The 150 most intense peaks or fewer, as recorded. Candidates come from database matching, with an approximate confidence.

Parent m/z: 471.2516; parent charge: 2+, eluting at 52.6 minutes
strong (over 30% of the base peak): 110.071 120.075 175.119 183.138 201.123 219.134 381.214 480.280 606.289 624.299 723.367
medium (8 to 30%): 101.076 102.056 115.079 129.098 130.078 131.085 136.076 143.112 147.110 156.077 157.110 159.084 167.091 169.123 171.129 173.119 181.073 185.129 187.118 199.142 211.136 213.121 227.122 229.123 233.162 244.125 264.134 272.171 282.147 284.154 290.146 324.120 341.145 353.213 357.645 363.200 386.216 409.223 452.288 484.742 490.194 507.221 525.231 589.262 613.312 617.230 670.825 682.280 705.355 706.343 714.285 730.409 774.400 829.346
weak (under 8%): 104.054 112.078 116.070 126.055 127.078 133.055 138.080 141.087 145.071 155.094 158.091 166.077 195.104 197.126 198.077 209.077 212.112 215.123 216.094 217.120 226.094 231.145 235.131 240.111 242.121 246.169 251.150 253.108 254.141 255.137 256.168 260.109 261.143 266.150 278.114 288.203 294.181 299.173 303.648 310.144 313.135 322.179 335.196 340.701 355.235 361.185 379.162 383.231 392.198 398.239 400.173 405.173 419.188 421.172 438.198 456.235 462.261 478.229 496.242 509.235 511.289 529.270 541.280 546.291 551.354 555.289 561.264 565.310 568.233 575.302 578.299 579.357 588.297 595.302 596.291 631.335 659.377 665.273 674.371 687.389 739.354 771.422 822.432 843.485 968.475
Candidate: QDPPSVVVT
Certainty: 98%
Elemental formula: C41H68N10O15
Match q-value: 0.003
From protein: Zinc-alpha-2-glycoprotein (AZGP1, P25311)
Location: 204-212
Protein's organism: Homo sapiens
Stretches of unproven order: Q1-P3
Peaks accounted for:
* 723.367 = b7
* 624.299 = b6
* 480.280 = internal-PPSVV
* 201.123 = y2-H2O
* 606.289 = b6-H2O
* 219.134 = y2
* 381.214 = internal-PPSV
* 705.355 = b7-H2O
* 282.147 = internal-PPS
* 102.056 = y1-H2O
* 264.134 = internal-PPS-H2O
* 507.221 = b5-H2O
* 324.120 = b3-NH3
* 525.231 = b5
* 706.343 = b7-NH3
* 341.145 = b3
* 383.231 = internal-PSVV
* 822.432 = b8
* 421.172 = b4-NH3
* 438.198 = b4

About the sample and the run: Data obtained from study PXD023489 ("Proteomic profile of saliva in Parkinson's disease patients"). The sample material stems from Homo sapiens. Sample details: material: saliva. Enzymatic digestion was performed using trypsin. Spectra were acquired on Q Exactive.